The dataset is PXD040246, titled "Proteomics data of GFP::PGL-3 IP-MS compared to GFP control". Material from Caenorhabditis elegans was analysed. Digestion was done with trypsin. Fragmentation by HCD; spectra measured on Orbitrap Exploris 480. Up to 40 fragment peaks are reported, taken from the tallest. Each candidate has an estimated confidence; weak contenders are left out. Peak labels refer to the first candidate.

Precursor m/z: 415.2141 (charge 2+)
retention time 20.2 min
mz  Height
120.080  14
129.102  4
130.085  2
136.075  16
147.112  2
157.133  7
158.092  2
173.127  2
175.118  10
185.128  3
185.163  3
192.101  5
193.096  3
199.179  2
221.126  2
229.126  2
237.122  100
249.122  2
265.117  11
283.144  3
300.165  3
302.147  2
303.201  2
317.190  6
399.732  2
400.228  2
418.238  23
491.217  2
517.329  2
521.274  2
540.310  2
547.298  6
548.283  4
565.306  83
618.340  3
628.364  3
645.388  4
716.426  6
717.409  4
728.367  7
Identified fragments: 175.118 y1 +R | 317.190 y3 +AA | 418.238 y4 +T | 565.306 y5 +F | 728.367 y6 +Y | 265.117 b2 +TY | 158.092 y1-NH3 | 229.126 y2-NH3 | 300.165 y3-NH3 | 400.228 y4-H2O | 547.298 y5-H2O | 548.283 y5-NH3 | 237.122 a2 | 221.126 internal FT-CO | 249.122 internal FT | 120.080 imm. F | 136.075 imm. Y
Interpretation: TYFTAAR (0.99)
Chemical formula: C38H56N10O11 | Share of listed intensity explained: 81% | Bond coverage: 5 of 6 | Protein match: Retinoblastoma-like protein homolog lin-35 (lin-35, G5EDT1) | Protein's organism: Caenorhabditis elegans | Order not shown by the fragments: none